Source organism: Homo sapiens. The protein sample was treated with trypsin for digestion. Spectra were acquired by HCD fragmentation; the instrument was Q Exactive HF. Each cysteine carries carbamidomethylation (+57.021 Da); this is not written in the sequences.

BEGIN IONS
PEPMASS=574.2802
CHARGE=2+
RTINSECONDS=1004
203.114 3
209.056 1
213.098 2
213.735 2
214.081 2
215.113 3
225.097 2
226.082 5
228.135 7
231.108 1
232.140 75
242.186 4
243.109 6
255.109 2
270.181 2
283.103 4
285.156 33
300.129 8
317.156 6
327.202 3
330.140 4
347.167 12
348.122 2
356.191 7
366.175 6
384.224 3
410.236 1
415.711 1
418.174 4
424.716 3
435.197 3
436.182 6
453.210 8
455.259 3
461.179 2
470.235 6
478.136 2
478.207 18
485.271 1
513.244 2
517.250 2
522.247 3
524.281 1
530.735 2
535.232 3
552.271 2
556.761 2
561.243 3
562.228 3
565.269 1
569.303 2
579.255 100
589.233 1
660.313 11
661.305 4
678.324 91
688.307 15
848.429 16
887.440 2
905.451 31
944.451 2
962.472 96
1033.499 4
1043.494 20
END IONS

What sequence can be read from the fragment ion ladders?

Given a precursor m/z of 574.2802 and a charge of 2+, the neutral mass equals 1146.546 Da.

Reading from the C-terminal end, the y series starts at water plus a proton (19.018):
y2 232.140: +213.122 = a gap that fits G + R, or N + V (order open)
y3 347.167: +115.027 = D
y4 478.207: +131.040 = M
y5 579.255: +101.048 = T
y6 678.324: +99.069 = V
y 848.429: +170.105 = a gap that fits A + V, or G + L/I (order open)
y 905.451: +57.022 = G
y 962.472: +57.021 = G
y 1033.499: +71.027 = A
End of the y ladder to MH+: 114.05 = N

b ladder, read from the N-terminal end, beginning with a proton (1.007):
b 243.109: +242.102 = a gap that fits N + Q (order open)
b 300.129: +57.020 = G
b 470.235: +170.106 = a gap that fits A + V, or G + L/I (order open)
b 569.303: +99.068 = V

Reading, N- to C-terminus: NAGG(170.106 Da)VTMD(213.122 Da) (unresolved stretches are given as masses).

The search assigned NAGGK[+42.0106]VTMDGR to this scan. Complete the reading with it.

170.106 Da is K[+42.0106], whose residues add up to 170.106.
213.122 Da is GR, whose residues add up to 213.123.
Its calculated mass is 1146.545 Da, and the precursor gives 1146.546.

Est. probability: 0.99
Identified fragments: 232.14 [y2]; 347.17 [y3]; 478.21 [y4]; 579.26 [y5]; 678.32 [y6]; 848.43 [y7]; 424.72 [y7(2+)]; 905.45 [y8]; 962.47 [y9]; 1033.50 [y10]; 243.11 [b3]; 300.13 [b4]; 470.24 [b5]; 569.30 [b6]; 285.16 [b6(2+)]; 330.14 [y3-17]; 461.18 [y4-17]; 561.24 [y5-18]; 562.23 [y5-17]; 660.31 [y6-18]; 415.71 [y7-18(2+)]; 887.44 [y8-18]; 225.10 [b3-18]; 226.08 [b3-17]; 283.10 [b4-17]; 453.21 [b5-17]; 552.27 [b6-17]; 215.11 [a3]; 565.27 [precursor-18(2+)]; 228.14 [int. GK[+42.0106]]; 242.19 [int. K[+42.0106]V-28]; 270.18 [int. K[+42.0106]V]; 327.20 [int. GK[+42.0106]V]; 348.12 [int. TMD]; 356.19 [int. AGGK[+42.0106]]; 384.22 [int. GGK[+42.0106]V]